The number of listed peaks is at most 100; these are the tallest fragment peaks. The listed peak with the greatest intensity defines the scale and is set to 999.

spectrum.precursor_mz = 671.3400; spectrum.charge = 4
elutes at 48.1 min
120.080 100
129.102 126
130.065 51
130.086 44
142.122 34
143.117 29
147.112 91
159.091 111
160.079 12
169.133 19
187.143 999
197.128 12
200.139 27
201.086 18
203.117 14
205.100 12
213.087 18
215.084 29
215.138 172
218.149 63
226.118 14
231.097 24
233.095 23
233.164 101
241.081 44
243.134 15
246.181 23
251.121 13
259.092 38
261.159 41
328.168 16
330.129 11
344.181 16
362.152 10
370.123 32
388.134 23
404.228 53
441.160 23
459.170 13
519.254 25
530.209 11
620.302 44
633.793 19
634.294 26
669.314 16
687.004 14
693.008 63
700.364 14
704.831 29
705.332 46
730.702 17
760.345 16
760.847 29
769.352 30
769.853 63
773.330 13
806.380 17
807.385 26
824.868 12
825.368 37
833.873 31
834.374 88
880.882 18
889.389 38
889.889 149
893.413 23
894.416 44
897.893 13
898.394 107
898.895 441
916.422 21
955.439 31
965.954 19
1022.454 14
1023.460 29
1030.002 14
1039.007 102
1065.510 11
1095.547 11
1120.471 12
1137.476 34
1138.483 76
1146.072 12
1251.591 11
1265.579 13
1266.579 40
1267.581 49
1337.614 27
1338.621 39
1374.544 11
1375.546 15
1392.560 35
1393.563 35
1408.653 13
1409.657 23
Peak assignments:
| m/z | ion |
|---|---|
| 147.112 | y1 +K |
| 246.181 | y2 +V |
| 1065.510 | y8 |
| 1251.591 | y9 +W |
| 1039.007 | y16++ |
| 693.008 | y16+++ |
| 1095.547 | y17++ +L |
| 730.702 | y17+++ |
| 1146.072 | y18++ +T |
| 261.159 | b2 +LF |
| 129.102 | y1-H2O |
| 130.086 | y1-NH3 |
| 1030.002 | y16-H2O++ |
| 233.164 | a2 |
| 120.080 | Imm-F |
| 159.091 | Imm-W |
Candidates, best first:
  LFMTLPDDEKKLWHTHEWEVK	good, 90%
Mods: none | Formula: C125H184N30O34S | Error: -0.1 ppm | Explained intensity: 19% | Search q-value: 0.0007 | Order not shown by the fragments: L1-F2, P6-L12, H14-E19

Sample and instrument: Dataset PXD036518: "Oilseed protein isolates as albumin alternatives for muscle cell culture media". Experimental condition: organism: Brassica napus; material: rapeseed protein isolate; extract: alkaline extraction, acid precipitation, soluble at pH 7.2, ultrafiltration 3 kDa. Digestion was done with trypsin. Note that the data were acquired on Orbitrap Exploris 480 with HCD fragmentation.